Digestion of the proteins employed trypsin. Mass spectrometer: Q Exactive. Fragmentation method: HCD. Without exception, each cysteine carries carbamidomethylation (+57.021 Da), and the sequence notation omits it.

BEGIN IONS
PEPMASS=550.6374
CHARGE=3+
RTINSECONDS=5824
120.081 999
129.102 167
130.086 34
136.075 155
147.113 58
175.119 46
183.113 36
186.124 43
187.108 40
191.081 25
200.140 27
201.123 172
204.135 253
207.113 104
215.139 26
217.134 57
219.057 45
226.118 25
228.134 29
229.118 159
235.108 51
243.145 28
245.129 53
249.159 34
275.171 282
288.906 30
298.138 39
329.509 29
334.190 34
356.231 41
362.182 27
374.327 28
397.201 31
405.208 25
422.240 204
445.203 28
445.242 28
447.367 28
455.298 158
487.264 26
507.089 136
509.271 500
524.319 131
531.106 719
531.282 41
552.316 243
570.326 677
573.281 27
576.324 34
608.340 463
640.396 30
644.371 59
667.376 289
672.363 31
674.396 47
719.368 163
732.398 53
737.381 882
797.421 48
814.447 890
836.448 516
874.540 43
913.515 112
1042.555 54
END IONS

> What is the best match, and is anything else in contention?
KNLVDPFVEVSFAGK
P(correct): 0.99
Lower-ranked matches: nothing close

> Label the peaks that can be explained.
m/z 120.081: imm(F)
m/z 129.102: y1-18
m/z 130.086: y1-17
m/z 147.113: y1
m/z 186.124: y2-18
m/z 187.108: y2-17
m/z 200.140: internal NL-28
m/z 201.123: internal VE-28
m/z 204.135: y2
m/z 207.113: internal SF-28
m/z 217.134: internal PF-28
m/z 226.118: b2-17
m/z 228.134: internal NL
m/z 229.118: internal VE
m/z 235.108: internal SF
m/z 243.145: b2
m/z 245.129: internal PF
m/z 275.171: y3
m/z 334.190: b6^2
m/z 356.231: b3
m/z 422.240: y4
m/z 455.298: b4
m/z 509.271: y5
m/z 552.316: b5-18
m/z 570.326: b5
m/z 608.340: y6
m/z 667.376: b6
m/z 719.368: y7-18
m/z 737.381: y7
m/z 797.421: b7-17
m/z 814.447: b7
m/z 836.448: y8
m/z 913.515: b8
m/z 1042.555: b9

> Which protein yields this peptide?
Myoferlin (Myof, Q69ZN7), residues 392 to 406; it is shared, with other genes numbering 1.